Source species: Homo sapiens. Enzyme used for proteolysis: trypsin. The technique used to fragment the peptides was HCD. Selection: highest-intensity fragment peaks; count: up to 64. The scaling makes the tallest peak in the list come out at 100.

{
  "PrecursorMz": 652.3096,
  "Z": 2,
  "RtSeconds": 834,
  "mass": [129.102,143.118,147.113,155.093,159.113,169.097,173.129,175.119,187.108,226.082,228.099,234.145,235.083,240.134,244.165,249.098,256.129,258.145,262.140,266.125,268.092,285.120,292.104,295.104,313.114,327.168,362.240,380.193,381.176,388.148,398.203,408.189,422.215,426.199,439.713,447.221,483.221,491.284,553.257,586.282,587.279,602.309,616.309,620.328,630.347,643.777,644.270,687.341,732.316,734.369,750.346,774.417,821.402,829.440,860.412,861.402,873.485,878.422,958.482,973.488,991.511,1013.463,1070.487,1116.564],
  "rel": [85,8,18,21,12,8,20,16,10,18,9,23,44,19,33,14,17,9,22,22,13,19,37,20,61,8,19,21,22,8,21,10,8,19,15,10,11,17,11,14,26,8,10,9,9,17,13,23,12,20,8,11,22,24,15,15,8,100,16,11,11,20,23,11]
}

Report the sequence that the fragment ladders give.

Since the precursor at m/z 652.3096 has charge 2+, its neutral mass is 1302.605 Da.

y series, reading in from the C-terminus, initial value water plus a proton (19.018):
y1 147.113: +128.095 = K
y2 234.145: +87.032 = S
y3 362.240: +128.095 = K
y4 491.284: +129.044 = E
y5 620.328: +129.044 = E
y6 734.369: +114.041 = N
y7 821.402: +87.033 = S
y8 878.422: +57.020 = G
y9 991.511: +113.089 = L/I
How far from the last y ion to MH+? 312.10 = a gap, not read here

Stepping through the b ions from the N-terminus, beginning from a proton (1.007):
b ion 226.082: +225.075 = a gap, not read here
b ion 313.114: +87.032 = S
b ion 426.199: +113.085 = L/I
b ion 483.221: +57.022 = G
b ion 1070.487: +587.266 = a gap, not read here
Final b -> MH+ less water: 215.11 = perhaps K + S (order unknown)

Combined: [225.075 Da]SLGSNEEKSK. These steps give only the mass of each gap. L = Leu or Ile.

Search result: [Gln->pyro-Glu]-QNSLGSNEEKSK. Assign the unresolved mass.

[Gln->pyro-Glu]-QN accounts for the 225.075 gap (calc. 225.075).
The whole peptide comes to 1302.605 Da, against 1302.605 measured.

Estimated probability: 99%
Matched peaks:
147.113  y1
234.145  y2
362.240  y3
491.284  y4
620.328  y5
734.369  y6
821.402  y7
878.422  y8
439.713  y8++
991.511  y9
226.082  b2
313.114  b3
426.199  b4
483.221  b5
1070.487  b10
129.102  y1-H2O
602.309  y5-H2O
860.412  y8-H2O
861.402  y8-NH3
973.488  y9-H2O
295.104  b3-H2O
408.189  b4-H2O
285.120  a3
398.203  a4
240.134  internal SLG-H2O
258.145  internal SLG
388.148  internal GSNE